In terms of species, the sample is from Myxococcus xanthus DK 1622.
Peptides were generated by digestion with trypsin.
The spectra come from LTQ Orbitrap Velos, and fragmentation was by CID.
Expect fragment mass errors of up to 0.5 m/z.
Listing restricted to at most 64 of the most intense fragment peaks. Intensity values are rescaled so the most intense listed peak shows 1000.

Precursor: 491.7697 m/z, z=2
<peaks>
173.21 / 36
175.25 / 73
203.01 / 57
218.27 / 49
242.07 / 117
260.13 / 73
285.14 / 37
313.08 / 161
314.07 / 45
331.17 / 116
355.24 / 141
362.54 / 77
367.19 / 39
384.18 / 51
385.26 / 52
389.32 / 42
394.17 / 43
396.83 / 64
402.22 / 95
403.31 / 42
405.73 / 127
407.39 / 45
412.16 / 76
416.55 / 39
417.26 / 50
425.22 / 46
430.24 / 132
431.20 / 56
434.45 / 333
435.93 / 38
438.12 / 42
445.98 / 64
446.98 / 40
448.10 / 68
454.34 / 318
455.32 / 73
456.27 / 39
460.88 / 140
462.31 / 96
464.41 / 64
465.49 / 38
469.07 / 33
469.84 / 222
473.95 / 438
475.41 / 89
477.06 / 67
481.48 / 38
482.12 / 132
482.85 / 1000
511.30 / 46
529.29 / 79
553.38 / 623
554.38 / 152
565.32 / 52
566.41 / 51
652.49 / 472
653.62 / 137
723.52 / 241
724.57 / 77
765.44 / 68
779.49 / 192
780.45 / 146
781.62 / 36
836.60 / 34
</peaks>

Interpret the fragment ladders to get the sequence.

The precursor ion (m/z 491.7697, charge 2+) has a neutral mass of 981.525 Da.

The y series is read from the C-terminus and starts from water plus a proton (19.018):
y2 218.27: +199.25 = a mass that would fit A + K/Q
y3 355.24: +136.97 = H
y4 454.34: +99.10 = V
y5 553.38: +99.04 = V
y6 652.49: +99.11 = V
y7 723.52: +71.03 = A
Spacing between the final y ion and MH+: 259.01 = a mass that would fit C(+57.02) + V, or K/Q + M

For the b series, read from the N-terminus and start from a proton (1.007):
b2 173.21: +172.20 = a mass that would fit A + T, or D + G
b3 260.13: +86.92 = S
b4 331.17: +71.04 = A
b5 430.24: +99.07 = V
b6 529.29: +99.05 = V
b8 765.44: +236.15 = a mass that would fit H + V
b9 836.60: +71.16 = A
The whole peptide (MH+ - H2O) lies 127.92 above the last b ion, matching K/Q

Putting the steps together: <172.20>SAVVVHA(K/Q). This is not a full sequence.

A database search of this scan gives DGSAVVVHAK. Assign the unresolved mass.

Gap 172.20 -> DG (172.048)
Peptide mass: 981.524 Da (calculated).

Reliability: 99%
Annotated peaks:
173.21: b2+
218.27: y2+
242.07: b3-H2O+
260.13: b3+
313.08: b4-H2O+
331.17: b4+
355.24: y3+
402.22: a5+
405.73: y8++
412.16: b5-H2O+
430.24: b5+
434.45: y9++
454.34: y4+
455.32: y4+ M+1
482.85: parent-H2O++
511.30: b6-H2O+
529.29: b6+
553.38: y5+
554.38: y5+ M+1
652.49: y6+
653.62: y6+ M+1
723.52: y7+
724.57: y7+ M+1
765.44: b8+
836.60: b9+